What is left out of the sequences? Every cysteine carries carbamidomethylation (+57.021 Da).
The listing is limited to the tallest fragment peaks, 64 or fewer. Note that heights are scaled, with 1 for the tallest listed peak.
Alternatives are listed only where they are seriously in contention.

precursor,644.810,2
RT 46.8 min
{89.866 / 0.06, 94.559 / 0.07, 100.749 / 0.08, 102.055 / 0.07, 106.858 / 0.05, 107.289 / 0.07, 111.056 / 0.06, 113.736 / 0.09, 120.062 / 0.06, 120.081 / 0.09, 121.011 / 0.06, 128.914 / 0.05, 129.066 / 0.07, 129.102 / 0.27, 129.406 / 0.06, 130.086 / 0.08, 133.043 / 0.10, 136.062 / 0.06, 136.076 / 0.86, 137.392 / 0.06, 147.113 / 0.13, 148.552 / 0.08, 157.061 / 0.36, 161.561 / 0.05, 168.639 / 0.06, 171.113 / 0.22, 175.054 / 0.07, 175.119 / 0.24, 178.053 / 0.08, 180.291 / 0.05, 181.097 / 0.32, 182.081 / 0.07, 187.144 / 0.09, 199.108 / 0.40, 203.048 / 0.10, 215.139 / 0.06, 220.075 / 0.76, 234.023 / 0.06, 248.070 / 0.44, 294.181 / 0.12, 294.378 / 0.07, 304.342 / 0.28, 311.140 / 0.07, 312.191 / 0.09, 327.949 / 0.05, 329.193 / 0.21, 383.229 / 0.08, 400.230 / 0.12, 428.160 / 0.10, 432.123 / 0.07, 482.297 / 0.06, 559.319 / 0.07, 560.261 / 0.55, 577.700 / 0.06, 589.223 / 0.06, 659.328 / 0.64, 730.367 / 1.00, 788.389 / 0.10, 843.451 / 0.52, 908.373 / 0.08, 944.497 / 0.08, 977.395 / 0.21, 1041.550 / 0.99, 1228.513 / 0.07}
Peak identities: 133.043 a1+, 171.113 internal-AV, 175.119 y1+, 181.097 internal-PT-H2O, 187.144 internal-TI-CO, 199.108 internal-PT, 215.139 internal-TI, 220.075 a2+, 248.070 b2+, 294.181 internal-PTI-H2O, 312.191 internal-PTI, 329.193 y3+, 383.229 internal-PTIA, 400.230 y4+, 428.160 b4-H2O+, 482.297 internal-PTIAV, 560.261 y5+, 659.328 y6+, 730.367 y7+, 843.451 y8+, 944.497 y9+, 1041.550 y10+
Possible identities: {"CSPTIAVCAPGR": "99%"}
Monoisotopic mass: 1287.6064 Da | Intensity explained: 61% | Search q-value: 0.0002 | Order taken from the database: C1-S2, P10-G11

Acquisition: The digestion used trypsin. Mass spectrometer: Q Exactive.